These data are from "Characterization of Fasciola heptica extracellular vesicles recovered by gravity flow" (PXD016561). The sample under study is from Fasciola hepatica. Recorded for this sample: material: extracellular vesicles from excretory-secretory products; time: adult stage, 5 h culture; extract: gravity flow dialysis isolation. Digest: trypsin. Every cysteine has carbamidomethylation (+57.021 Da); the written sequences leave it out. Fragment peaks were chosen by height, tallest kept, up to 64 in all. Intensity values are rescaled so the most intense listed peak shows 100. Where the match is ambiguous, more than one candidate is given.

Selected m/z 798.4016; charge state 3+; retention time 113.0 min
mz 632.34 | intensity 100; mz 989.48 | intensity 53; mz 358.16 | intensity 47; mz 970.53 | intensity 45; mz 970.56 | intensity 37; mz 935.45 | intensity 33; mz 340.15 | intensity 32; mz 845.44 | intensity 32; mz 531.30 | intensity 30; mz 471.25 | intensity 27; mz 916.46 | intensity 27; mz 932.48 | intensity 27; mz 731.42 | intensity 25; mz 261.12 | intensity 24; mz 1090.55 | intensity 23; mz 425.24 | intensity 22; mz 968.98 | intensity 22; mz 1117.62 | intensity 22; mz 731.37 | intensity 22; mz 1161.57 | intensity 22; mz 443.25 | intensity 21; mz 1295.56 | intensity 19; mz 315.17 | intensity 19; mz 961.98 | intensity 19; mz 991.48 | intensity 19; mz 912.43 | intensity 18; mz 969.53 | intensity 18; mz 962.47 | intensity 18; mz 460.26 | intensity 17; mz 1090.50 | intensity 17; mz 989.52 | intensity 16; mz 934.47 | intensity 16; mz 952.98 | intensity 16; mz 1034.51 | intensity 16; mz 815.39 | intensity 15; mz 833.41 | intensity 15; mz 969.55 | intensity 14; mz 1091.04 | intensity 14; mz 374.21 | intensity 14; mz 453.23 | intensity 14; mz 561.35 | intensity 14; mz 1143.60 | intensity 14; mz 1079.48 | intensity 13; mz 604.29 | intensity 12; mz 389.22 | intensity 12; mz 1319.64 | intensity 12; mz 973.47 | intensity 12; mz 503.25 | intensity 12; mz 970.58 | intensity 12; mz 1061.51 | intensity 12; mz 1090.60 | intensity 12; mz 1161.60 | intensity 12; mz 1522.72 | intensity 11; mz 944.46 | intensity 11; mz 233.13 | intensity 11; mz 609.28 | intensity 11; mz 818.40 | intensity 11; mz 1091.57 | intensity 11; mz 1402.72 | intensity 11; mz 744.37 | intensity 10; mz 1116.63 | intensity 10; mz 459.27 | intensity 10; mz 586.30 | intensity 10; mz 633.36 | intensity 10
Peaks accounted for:
389.22,y3 +VDR
460.26,y4 +A
531.30,y5 +A
632.34,y6 +T
845.44,y8 +NV
932.48,y9 +S
1090.55,y11 +TG
1161.60,y12 +A
1319.64,y14 +SA
961.98,y19^2
358.16,b3 +ELD
471.25,b4 +I
731.37,b6 +PY
973.47,b8 +IE
1161.57,b10 +TS
1402.72,y15-H2O
952.98,y19-H2O^2
340.15,b3-H2O
453.23,b4-H2O
443.25,a4
315.17,NVT internal
503.25,PYIE internal
Plausible peptides:
- ELDIPYIETSAATGSNVTAAVDR | 0.99
Monoisotopic mass: 2392.1758 Da; Mass error: +3.0 ppm; Share of listed intensity explained: 42%; Backbone bonds with an ion: 14 of 22; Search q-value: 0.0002; Order not fixed by the main ion series: E1-D3, P5-Y6, I7-E8, T13-G14, N16-V17, V21-R23